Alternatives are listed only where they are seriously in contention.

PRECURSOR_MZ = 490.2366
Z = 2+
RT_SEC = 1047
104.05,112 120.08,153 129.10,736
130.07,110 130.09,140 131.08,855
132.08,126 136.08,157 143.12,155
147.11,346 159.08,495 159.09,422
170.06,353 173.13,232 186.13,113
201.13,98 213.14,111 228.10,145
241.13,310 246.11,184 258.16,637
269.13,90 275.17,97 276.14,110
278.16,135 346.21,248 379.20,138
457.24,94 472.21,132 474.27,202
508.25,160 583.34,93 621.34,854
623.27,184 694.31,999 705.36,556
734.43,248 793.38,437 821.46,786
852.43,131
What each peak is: 147.11 is y_1 | 278.16 is y_2 | 379.20 is y_3 | 508.25 is y_4 | 623.27 is y_5 | 694.31 is y_6 | 793.38 is y_7 | 129.10 is y_1-H2O | 130.09 is y_1-NH3 | 246.11 is y_4-NH3^2 | 258.16 is a_2 | 104.05 is imm(M) | 159.09 is imm(W)
ID: WVADETMK
Certainty: 0.99
Monoisotopic mass: 978.4481 Da | Error: +10.8 ppm | Bonds covered: 7 of 7 | Protein match: Anaerobic Ribonucleoside-triphosphate reductase (nrdD, Q6M0P2) | Protein positions: 202-209
Another precursor seems to contribute: SASLFQAQK, charge 2, m/z 490.27; its peaks: 159.08 is b_2 | 275.17 is y_2 | 346.21 is y_3 | 474.27 is y_4 | 621.34 is y_5 | 705.36 is b_7 | 734.43 is y_6 | 821.46 is y_7

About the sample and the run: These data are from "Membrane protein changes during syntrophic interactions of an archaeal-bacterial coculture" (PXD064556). Species listed for the study: Nitratidesulfovibrio vulgaris str. Hildenborough and Methanococcus maripaludis S2. The sample: material: whole cells; medium: CCMA medium, anaerobic, 37 °C; time: stationary phase. The proteins were cleaved with trypsin. Acquired on Orbitrap Exploris 480 with HCD.